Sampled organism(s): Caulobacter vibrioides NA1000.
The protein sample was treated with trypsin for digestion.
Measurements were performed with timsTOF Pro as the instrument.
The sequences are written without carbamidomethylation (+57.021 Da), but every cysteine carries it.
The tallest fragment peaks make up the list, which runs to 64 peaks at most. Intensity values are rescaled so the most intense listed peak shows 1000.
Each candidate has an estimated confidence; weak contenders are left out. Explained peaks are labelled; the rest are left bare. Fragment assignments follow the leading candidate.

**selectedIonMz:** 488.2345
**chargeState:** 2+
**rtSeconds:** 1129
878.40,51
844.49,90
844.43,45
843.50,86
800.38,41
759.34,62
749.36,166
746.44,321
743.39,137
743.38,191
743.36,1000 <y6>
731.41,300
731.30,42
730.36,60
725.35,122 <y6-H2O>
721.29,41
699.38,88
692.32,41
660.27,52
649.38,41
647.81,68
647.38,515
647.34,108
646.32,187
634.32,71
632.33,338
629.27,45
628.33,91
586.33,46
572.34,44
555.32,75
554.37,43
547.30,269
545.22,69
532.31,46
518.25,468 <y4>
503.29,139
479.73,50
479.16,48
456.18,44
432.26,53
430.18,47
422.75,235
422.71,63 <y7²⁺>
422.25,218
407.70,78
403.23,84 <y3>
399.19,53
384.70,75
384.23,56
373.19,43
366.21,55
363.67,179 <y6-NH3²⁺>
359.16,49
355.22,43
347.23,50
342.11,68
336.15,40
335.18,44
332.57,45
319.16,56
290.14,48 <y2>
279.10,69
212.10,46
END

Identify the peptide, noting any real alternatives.
1) MTPQDLDR (prob. 99%)

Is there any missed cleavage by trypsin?
No, none.

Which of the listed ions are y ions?
y2, y3, y4, y6 and y7.

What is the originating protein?
Repair PSII-family membrane protein (CCNA_03570, A0A0H3CFA7), residues 1 to 8.

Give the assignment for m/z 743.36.
m/z: 743.36 | Ion: y6 | Description: the last 6 residues (PQDLDR), charge 1+